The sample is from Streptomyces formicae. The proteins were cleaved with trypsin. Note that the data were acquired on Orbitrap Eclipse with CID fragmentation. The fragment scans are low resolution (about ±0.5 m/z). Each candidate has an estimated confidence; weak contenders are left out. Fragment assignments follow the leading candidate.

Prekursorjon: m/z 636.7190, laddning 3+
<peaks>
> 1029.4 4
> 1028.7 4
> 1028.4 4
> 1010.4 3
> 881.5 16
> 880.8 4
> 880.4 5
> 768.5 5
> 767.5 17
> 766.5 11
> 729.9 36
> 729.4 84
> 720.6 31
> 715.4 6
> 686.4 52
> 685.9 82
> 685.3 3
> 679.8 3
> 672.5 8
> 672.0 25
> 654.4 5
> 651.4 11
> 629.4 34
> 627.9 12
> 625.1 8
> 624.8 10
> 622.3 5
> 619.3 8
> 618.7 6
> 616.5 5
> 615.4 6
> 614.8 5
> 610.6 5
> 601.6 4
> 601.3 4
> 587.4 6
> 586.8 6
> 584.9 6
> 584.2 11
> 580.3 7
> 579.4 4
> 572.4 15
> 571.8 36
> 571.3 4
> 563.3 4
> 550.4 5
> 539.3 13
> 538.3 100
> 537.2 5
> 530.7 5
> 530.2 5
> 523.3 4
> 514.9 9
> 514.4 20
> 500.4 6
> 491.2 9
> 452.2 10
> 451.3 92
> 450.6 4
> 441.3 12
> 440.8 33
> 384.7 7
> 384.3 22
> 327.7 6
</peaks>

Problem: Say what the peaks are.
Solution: 327.7 b3++, 440.8 b5++, 451.3 y1, 452.2 y1 isotope, 514.4 b6++, 514.9 y6++, 523.3 b2-H2O, 538.3 y2, 539.3 y2 isotope, 571.3 y7++, 619.3 y8-NH3++ or y8-H2O++, 627.9 y8++, 629.4 b8++, 651.4 y3, 654.4 b3, 685.9 b9++, 720.6 b10-H2O++, 729.4 b10++, 766.5 y4, 767.5 b4, 768.5 b4 isotope, 881.5 y5

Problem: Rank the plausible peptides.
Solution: (tmtpro)-HVLIIFDDLSK(tmtpro) - very high, 99%

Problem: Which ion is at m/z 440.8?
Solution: The ion b5++ gives the peak at m/z 440.8; it corresponds to the first 5 residues (HVLII), charge 2+.

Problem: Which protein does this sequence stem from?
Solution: ATP synthase subunit alpha (atpA, A0ABY3WLA3), residues 267 to 277.

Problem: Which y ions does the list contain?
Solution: y1, y2, y3, y4, y5, y6, y7 and y8.